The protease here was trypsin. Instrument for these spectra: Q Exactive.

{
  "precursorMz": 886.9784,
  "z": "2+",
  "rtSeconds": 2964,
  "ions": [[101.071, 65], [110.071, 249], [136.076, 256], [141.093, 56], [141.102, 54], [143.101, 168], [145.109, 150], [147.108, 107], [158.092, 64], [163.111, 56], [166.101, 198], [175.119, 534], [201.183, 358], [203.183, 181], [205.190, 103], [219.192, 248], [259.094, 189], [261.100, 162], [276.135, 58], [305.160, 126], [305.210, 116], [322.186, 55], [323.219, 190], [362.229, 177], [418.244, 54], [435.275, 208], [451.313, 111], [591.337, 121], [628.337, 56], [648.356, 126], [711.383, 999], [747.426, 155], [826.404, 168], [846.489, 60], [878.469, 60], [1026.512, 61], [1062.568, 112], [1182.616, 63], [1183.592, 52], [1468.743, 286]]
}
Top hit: [+304.2054]-GTQGVVTN[+0.9840]FEIFR, confident
Elemental formula: C73[13C]7H125N20[15N]O24
Precursor error: +0.6 ppm
Bond coverage: 10 of 12
Peak labels: 175.119 [y1 +R] | 322.186 [y2 +F] | 435.275 [y3 +I] | 711.383 [y5 +FE] | 826.404 [y6 +N[+0.9840]] | 1026.512 [y8 +VT] | 1182.616 [y10 +GV] | 362.229 [b1 +[+304.2054]-G] | 591.337 [b3 +TQ] | 648.356 [b4 +G] | 747.426 [b5 +V] | 846.489 [b6 +V] | 1062.568 [b8 +TN[+0.9840]] | 158.092 [y1-NH3] | 305.160 [y2-NH3] | 418.244 [y3-NH3] | 878.469 [precursor-NH3++] | 101.071 [imm Q] | 305.210 [tag ion]